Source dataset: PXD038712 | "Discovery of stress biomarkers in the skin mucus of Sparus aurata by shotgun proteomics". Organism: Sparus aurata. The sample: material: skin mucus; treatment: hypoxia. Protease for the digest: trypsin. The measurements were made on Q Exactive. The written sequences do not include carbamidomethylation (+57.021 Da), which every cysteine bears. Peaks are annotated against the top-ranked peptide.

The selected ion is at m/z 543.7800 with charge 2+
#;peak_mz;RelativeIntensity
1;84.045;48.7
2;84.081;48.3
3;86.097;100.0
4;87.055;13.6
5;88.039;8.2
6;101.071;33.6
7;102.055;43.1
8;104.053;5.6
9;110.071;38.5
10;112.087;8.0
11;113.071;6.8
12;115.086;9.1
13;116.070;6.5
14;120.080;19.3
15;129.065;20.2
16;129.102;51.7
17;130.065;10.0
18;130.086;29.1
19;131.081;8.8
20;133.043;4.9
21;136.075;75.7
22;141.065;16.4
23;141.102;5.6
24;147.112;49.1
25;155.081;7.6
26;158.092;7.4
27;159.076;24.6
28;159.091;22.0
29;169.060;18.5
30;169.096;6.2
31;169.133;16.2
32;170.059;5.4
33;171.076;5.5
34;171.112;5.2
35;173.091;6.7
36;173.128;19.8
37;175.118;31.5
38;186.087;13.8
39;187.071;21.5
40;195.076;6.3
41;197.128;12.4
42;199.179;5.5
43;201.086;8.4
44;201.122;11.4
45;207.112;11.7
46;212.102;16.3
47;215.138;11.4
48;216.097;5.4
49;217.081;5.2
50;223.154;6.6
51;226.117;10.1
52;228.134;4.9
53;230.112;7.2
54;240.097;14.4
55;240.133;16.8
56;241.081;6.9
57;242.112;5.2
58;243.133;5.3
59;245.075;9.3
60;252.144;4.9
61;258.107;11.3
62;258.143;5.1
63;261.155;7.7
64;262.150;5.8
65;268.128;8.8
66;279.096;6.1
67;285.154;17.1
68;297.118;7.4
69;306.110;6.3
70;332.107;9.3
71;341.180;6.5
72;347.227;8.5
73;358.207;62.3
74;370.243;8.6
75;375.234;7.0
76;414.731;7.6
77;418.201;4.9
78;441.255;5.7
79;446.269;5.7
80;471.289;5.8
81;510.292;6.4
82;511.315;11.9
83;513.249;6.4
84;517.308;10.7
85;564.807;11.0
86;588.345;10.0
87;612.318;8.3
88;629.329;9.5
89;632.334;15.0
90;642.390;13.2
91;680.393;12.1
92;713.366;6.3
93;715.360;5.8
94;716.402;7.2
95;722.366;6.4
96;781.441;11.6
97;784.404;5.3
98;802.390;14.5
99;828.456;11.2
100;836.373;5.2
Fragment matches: y1 +K = 147.11 | y3 +TV = 347.23 | y4 +Y = 510.29 | y6 +GI = 680.39 | y7 +T = 781.44 | b2 +TG = 159.08 | b3 +M[Oxidation] = 306.11 | y1-H2O = 129.10 | y1-NH3 = 130.09 | b2-H2O = 141.07 | b3-CH4SO = 242.11 | a2 = 131.08 | imm(K-NH3) = 84.08 | imm(L/I) = 86.10 | imm(M) = 104.05 | imm(Y) = 136.08
Possible peptides:
  TGM[Oxidation]TGIYTVK 0.99
Mods: oxidation on M3
Elemental formula: C47H79N11O16S
Precursor mass error: +2.5 ppm
Intensity explained: 32%
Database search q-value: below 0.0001
Source protein: Uncharacterized protein (LOC115573999, A0A671WVG5)
Location: 103-112
Species: Sparus aurata
Residues the ladder does not order: T1-G2, G5-I6, T8-V9